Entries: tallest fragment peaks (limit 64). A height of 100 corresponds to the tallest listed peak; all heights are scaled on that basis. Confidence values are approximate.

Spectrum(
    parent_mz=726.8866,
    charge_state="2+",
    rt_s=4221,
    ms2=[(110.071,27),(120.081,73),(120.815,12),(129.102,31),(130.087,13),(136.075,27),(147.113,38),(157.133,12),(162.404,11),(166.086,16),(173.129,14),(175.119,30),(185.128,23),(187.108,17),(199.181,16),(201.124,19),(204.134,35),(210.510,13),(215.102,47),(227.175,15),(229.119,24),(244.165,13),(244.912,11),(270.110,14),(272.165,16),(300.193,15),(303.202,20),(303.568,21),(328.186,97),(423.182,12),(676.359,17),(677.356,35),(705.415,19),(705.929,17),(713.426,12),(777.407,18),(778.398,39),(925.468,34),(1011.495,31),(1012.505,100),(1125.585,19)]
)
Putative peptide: VDLLSFTGSTQ(+0.98)VGK [0.90]
Modifications: deamidation on Q11 | Error: +5.4 ppm | Intensity explained: 65% | Bonds covered: 9 of 13 | From protein: Alpha-aminoadipic semialdehyde dehydrogenase (ALDH7A1, Q2KJC9) | Location: 267-280 | Neutral mass: 1451.759 Da | Order not shown by the fragments: V1-D2, G8-Q11
Marked peaks:
- y10+, 1012.51
- b3+, 328.19
- immonium F, 120.08
- b2+, 215.10
- y8+, 778.40
- y1+, 147.11
- y7+, 677.36
- y2+, 204.13
- y9+, 925.47
- y1-H2O+, 129.10
- int(DL), 229.12
- y3+, 303.20
- y11+, 1125.59
- int(LS), 201.12
- a2+, 187.11
- int(LL-CO), 199.18
- int(LL), 227.18
- a3+, 300.19
- int(LS-CO), 173.13
- y1-NH3+, 130.09

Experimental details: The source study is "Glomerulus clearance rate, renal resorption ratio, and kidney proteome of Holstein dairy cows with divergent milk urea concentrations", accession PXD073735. Taxonomy: Bos taurus. Experimental condition: strain: German Holstein; material: kidney cortex and medulla; medium: total mixed ration, 15% crude protein. Proteolytic enzyme: trypsin. Data acquired on Q Exactive HF.